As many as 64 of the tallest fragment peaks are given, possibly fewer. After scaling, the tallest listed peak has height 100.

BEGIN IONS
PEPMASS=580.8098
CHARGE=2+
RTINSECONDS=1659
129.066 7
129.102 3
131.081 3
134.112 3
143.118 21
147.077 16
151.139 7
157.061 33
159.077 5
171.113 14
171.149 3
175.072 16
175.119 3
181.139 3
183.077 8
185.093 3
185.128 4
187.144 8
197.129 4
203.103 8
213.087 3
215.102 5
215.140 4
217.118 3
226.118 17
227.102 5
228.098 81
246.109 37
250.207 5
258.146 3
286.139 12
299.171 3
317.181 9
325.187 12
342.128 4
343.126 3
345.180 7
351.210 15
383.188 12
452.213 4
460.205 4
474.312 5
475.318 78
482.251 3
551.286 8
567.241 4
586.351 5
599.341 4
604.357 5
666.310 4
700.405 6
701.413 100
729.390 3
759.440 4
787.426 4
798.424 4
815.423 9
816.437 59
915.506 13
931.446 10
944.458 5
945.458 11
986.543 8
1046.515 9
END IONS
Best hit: SSAVDPEPQVK[+4.0251] - confident, 99%
Modified residues: a SILAC label on K11; Matched intensity: 80%; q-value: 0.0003; Protein: Heterochromatin protein 1-binding protein 3 (HP1BP3, Q5SSJ5); Position in protein: 248-258; Taxon: Homo sapiens; Observed mass: 1159.605 Da; Order taken from the database: P8-Q9
Labelled peaks:
131.081	int. SA-CO
134.112	y1-NH3
143.118	int. AV-CO
147.077	a2
151.139	y1
157.061	b2-H2O
159.077	int. SA
171.113	int. AV
175.072	b2
185.093	int. DP-CO
213.087	int. DP
215.102	int. VD
226.118	int. PQ
227.102	int. PE
228.098	b3-H2O
246.109	b3
250.207	y2
258.146	int. SAV
286.139	int. AVD
317.181	a4
325.187	int. PQV
342.128	int. DPE
345.180	b4
351.210	y6^2+
452.213	int. PEPQ
460.205	b5
475.318	y4
551.286	int. PEPQV
586.351	y5-H2O
604.357	y5
701.413	y6
798.424	y7-H2O
816.437	y7
915.506	y8
986.543	y9

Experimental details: The sample material stems from Homo sapiens. Sample conditions: strain: HAP1; material: cells; dose: 5 µM; time: 4 hours; extract: diGly (ubiquitin remnant) peptide enrichment. The protease used was trypsin. Acquired on Q Exactive Plus with HCD.